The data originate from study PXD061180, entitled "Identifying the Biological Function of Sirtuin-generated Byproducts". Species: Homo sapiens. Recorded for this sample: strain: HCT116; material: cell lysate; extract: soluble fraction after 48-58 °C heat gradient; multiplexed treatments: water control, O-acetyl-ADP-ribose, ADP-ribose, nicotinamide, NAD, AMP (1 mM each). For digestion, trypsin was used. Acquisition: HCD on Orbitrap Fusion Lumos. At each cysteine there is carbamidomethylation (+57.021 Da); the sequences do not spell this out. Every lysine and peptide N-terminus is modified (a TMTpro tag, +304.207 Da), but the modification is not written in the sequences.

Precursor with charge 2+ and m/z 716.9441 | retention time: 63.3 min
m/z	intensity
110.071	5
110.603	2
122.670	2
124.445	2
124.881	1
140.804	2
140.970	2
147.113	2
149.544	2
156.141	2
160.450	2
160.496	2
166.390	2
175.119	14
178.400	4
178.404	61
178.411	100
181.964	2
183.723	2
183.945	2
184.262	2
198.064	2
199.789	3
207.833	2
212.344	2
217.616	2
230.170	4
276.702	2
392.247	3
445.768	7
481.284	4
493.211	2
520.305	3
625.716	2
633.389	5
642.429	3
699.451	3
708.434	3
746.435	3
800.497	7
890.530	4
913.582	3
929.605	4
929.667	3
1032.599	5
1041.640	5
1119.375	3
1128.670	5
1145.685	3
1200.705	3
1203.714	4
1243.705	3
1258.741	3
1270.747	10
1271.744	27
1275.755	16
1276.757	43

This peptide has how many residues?
Length: 11 residues.

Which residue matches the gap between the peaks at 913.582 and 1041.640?
The gap equals 128.058 and corresponds to glutamine (Q), which has a residue mass of 128.059.

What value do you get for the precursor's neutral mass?
1431.874 Da, found by subtracting 1.00728 from the m/z and multiplying the difference by 2.

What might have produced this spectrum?
SQLTGVAAILR (99%)

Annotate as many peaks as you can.
y1 (175.119); b1 (392.247); b2 (520.305); b3 (633.389); y6 (642.429); y7 (699.451); prec-NH3++ (708.434); y8 (800.497); b6 (890.530); y9 (913.582); b8 (1032.599); y10 (1041.640); b9 (1145.685)

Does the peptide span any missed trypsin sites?
Missed cleavages: none.

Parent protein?
Protein pelota homolog (PELO, Q9BRX2), residues 357 to 367.

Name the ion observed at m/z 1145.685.
At m/z 1145.685: b9, corresponding to the first 9 residues (SQLTGVAAI), charge 1+.